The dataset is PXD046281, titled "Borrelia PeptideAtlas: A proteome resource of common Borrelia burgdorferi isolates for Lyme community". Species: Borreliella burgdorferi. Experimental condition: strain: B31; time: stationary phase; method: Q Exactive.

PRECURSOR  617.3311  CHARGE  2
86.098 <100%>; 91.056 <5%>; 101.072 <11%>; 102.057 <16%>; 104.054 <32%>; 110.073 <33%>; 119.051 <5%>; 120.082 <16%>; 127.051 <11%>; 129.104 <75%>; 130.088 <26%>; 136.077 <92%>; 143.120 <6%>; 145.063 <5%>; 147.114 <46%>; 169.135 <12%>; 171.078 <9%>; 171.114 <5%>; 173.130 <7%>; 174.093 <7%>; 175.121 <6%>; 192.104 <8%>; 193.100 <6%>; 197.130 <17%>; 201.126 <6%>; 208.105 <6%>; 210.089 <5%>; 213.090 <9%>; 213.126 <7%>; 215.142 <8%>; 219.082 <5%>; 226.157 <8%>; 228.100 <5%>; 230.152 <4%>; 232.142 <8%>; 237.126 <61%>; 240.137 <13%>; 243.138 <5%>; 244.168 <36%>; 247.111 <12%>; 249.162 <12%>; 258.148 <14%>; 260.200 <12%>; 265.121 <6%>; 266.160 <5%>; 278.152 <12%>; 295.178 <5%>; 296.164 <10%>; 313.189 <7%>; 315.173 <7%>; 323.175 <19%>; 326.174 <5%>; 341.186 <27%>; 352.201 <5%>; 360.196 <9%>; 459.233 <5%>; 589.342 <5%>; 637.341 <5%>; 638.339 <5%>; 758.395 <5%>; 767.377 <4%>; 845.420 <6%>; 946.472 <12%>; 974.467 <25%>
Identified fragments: imm(L/I) 86.098 | imm(E) 102.057 | y(1)-H2O 129.104 | y(1)-NH3 130.088 | a(1) 143.120 | y(1) 147.114 | b(1) 171.114 | y(2) 260.200 | b(5)²⁺ 315.173 | b(3) 459.233 | y(7)-NH3 758.395 | b(7) 845.420 | a(8) 946.472 | b(8) 974.467
Best hit: [Acetyl]-KKC[Carbamidomethyl]AVDTEIK
Probability: 98%
Mods: acetylation on the N-terminus and carbamidomethylation on C3
Bond coverage: 6 of 9
Neutral mass: 1232.648 Da